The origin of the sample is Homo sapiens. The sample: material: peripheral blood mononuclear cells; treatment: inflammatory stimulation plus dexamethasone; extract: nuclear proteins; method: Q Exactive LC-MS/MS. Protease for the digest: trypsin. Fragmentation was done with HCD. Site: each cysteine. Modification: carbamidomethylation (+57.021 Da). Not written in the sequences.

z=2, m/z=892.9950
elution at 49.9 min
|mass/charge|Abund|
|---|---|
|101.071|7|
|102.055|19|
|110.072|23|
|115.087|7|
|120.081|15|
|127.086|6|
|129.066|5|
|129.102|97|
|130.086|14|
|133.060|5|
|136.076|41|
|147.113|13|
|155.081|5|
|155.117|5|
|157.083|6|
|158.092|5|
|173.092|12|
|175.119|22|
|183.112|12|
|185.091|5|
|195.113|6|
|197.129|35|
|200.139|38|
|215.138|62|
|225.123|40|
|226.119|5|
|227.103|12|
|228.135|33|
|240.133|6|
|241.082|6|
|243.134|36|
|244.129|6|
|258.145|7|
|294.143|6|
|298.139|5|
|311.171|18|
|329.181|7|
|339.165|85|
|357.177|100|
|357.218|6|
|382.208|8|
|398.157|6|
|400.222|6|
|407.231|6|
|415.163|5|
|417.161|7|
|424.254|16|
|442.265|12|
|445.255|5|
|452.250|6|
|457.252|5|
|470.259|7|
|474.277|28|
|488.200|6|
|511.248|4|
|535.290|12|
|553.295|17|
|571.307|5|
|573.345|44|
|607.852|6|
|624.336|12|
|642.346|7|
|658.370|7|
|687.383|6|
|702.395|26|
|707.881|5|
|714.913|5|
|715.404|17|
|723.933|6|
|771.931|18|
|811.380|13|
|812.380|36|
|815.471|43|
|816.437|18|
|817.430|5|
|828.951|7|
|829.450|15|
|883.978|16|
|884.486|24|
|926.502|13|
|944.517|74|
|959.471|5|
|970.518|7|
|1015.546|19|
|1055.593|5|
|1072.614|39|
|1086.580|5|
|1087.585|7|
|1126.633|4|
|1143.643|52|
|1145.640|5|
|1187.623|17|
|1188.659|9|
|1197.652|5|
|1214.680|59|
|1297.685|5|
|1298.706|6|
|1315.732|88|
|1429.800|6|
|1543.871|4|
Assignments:
147.113  y1 +K
474.277  y5
573.345  y6 +V
702.395  y7 +E
815.471  y8 +I
944.517  y9 +E
1072.614  y10 +K
1143.643  y11 +A
1214.680  y12 +A
607.852  y12^2
1315.732  y13 +T
658.370  y13^2
714.913  y14^2 +I
771.931  y15^2 +N
243.134  b2 +EL
357.177  b3 +N
470.259  b4 +I
571.307  b5 +T
642.346  b6 +A
970.518  b9 +AKE
129.102  y1-18
130.086  y1-17
457.252  y5-17
926.502  y9-18
1055.593  y10-17
1126.633  y11-17
1197.652  y12-17
1298.706  y13-17
225.123  b2-18
339.165  b3-18
452.250  b4-18
553.295  b5-18
624.336  b6-18
102.055  a1
215.138  a2
329.181  a3
442.265  a4
884.486  prec-17^2
155.081  internal TA-18
173.092  internal TA
200.139  internal AK
226.119  internal TAA-18
228.135  internal LN
240.133  internal KE-18
244.129  internal TAA
258.145  internal KE
400.222  internal NITA
Proposed sequence: ELNITAAKEIEVGGGRK 99%
Calculated mass: 1783.9792 Da
Intensity explained: 69%
Source protein: Small ribosomal subunit protein eS7 (RPS7, P62081)
Position in protein: 42-58
Taxon: Homo sapiens
Observed mass: 1783.975 Da